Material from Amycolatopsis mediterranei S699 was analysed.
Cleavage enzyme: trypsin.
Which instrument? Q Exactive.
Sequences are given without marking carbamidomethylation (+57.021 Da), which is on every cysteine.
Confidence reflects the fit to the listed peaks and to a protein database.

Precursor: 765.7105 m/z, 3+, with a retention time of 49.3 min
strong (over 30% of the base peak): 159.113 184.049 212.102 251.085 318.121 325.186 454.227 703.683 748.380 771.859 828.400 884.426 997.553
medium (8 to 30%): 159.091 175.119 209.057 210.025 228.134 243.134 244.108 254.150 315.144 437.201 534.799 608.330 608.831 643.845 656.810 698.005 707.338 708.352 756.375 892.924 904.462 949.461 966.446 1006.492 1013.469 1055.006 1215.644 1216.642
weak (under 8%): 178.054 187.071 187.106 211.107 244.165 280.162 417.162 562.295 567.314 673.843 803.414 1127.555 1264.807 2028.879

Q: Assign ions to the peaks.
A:
159.11 a(2)
175.12 y(1)
187.11 b(2)
325.19 internal PNL
417.16 internal ETGE
454.23 internal PNLE
562.30 y(6)
567.31 internal PNLEI
656.81 y(14)^2
707.34 y(15)^2
756.38 y(8)
771.86 y(16)^2
828.40 y(17)^2
884.43 y(10)
892.92 y(18)^2
949.46 y(19)^2
1006.49 y(20)^2
1013.47 y(11)
1055.01 y(21)^2

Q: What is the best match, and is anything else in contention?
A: SVPNLEIETGEIEGAGHASATGR
ID confidence: firm, 99%

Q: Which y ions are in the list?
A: y1, y6, y8, y10, y11, y14, y15, y16, y17, y18, y19, y20 and y21.

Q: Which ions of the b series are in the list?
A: b2.

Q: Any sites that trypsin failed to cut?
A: Zero missed sites.

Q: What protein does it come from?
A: Fe-S cluster assembly protein SufD (RAM_14385, A0A9R0NVL4), residues 311 to 333.